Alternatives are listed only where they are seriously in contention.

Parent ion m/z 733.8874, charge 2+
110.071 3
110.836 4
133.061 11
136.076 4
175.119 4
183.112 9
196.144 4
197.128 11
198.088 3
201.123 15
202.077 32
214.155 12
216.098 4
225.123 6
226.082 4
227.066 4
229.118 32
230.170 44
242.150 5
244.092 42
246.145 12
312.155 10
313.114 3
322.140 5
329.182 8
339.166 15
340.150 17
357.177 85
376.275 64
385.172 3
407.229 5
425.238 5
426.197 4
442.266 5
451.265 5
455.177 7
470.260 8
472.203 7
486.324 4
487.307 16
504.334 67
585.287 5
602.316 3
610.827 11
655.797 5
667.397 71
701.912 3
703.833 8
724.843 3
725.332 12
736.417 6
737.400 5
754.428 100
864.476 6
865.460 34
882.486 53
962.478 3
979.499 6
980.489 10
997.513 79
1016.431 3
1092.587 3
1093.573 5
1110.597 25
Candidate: LDQLDQSYQK(tmt) (prob. 0.99)
PTMs: a TMT 6/10/11-plex tag on K10; Calculated monoisotopic mass: 1465.7616 Da; Intensity explained: 82%; Bonds covered: 8 of 9; Observed mass: 1465.760 Da
Annotated peaks:
110.071 3 ?
110.836 4 ?
133.061 11 ?
136.076 4 immonium Y
175.119 4 ?
183.112 9 ?
196.144 4 ?
197.128 11 ?
198.088 3 int QS-H2O
201.123 15 a2+
202.077 32 ?
214.155 12 int QL-CO
216.098 4 int QS
225.123 6 ?
226.082 4 ?
227.066 4 ?
229.118 32 b2+
230.170 44 tag ion
242.150 5 int QL
244.092 42 int DQ
246.145 12 ?
312.155 10 ?
313.114 3 ?
322.140 5 ?
329.182 8 a3+
339.166 15 b3-H2O+
340.150 17 b3-NH3+
357.177 85 b3+
376.275 64 y1+
385.172 3 ?
407.229 5 ?
425.238 5 ?
426.197 4 ?
442.266 5 a4+
451.265 5 ?
455.177 7 ?
470.260 8 b4+
472.203 7 int DQLD
486.324 4 y2-H2O+
487.307 16 y2-NH3+
504.334 67 y2+
585.287 5 b5+
602.316 3 ?
610.827 11 y8-H2O++
655.797 5 ?
667.397 71 y3+
701.912 3 ?
703.833 8 ?
724.843 3 ?
725.332 12 ?
736.417 6 y4-H2O+
737.400 5 y4-NH3+
754.428 100 y4+
864.476 6 y5-H2O+
865.460 34 y5-NH3+
882.486 53 y5+
962.478 3 ?
979.499 6 y6-H2O+
980.489 10 y6-NH3+
997.513 79 y6+
1016.431 3 ?
1092.587 3 y7-H2O+
1093.573 5 y7-NH3+
1110.597 25 y7+

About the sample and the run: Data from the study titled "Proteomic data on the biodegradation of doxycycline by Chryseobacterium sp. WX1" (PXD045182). Derived from Chryseobacterium sp. P567. Recorded for this sample: strain: WX1; material: cells; time: 24 h; medium: doxycycline degradation medium. The enzyme used for digestion was trypsin. Acquisition: HCD on Orbitrap Exploris 480.